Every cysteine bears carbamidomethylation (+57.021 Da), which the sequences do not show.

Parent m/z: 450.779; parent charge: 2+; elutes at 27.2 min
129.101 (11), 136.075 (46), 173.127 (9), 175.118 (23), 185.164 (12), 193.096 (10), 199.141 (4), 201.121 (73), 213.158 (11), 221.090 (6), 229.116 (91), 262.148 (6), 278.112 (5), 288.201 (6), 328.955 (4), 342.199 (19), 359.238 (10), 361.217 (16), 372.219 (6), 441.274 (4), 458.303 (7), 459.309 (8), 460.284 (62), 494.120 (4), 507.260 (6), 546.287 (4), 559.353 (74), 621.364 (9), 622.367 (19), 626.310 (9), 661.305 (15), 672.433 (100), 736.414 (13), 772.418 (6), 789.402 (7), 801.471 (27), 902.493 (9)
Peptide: VEIVVVSR (0.99)
Molecular formula: C40H73N11O12; Theoretical neutral mass: 899.5440 Da; Share of listed intensity explained: 69%; Bond coverage: 7 of 7; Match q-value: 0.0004
What each peak is:
y1 +R	175.118
y2 +S	262.148
y3 +V	361.217
y4 +V	460.284
y5 +V	559.353
y6 +I	672.433
y7 +E	801.471
b2 +VE	229.116
b3 +I	342.199
b4 +V	441.274
a2	201.121
int. IV-CO	185.164
int. VV	199.141
int. IV	213.158

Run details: For digestion, trypsin was used. The peptide ions were fragmented by HCD; the mass spectrometer was Orbitrap Exploris 480.